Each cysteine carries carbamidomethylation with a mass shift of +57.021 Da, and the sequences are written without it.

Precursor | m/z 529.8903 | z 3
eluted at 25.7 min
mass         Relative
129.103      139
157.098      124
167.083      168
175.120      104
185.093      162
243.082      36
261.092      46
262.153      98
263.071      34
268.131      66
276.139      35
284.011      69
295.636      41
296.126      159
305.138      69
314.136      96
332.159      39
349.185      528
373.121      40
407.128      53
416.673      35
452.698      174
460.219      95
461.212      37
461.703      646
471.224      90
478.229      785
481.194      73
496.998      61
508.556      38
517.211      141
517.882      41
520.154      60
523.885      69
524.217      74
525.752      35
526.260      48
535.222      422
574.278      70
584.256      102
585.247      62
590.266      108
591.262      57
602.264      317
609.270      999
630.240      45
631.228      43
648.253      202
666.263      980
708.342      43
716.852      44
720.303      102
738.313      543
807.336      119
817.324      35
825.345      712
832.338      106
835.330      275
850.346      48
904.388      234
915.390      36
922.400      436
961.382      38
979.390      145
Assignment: KM[+15.9949]DGSMPSEMESSR (confident, 99%)
Theoretical neutral mass: 1586.6375 Da
Neutral mass: 1586.649 Da
Assignments: 157.098 -> internal-PS-28, 167.083 -> internal-PS-18, 175.120 -> y1, 185.093 -> internal-PS, 243.082 -> internal-EM-18, 261.092 -> internal-EM, 262.153 -> y2, 263.071 -> internal-M[+15.9949]D, 276.139 -> b2, 296.126 -> internal-PSE-18, 305.138 -> y5^2, 314.136 -> internal-PSE, 332.159 -> y3-17, 349.185 -> y3, 407.128 -> internal-M[+15.9949]DGS, 416.673 -> b8-18^2, 452.698 -> y8-18^2, 460.219 -> y4-18, 461.703 -> y8^2, 471.224 -> b5-64, 478.229 -> y4, 481.194 -> b9-18^2, 508.556 -> precursor-64^3, 517.211 -> b5-18, 523.885 -> precursor-18^3, 524.217 -> precursor-17^3, 535.222 -> b5, 591.262 -> y5-18, 602.264 -> b6-64, 609.270 -> y5, 648.253 -> b6-18, 666.263 -> b6, 720.303 -> y6-18, 738.313 -> y6, 807.336 -> y7-18, 825.345 -> y7, 832.338 -> b8-18, 850.346 -> b8, 904.388 -> y8-18, 915.390 -> b9-64, 922.400 -> y8, 961.382 -> b9-18, 979.390 -> b9

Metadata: Sample origin: Homo sapiens. Spectra were acquired by HCD fragmentation.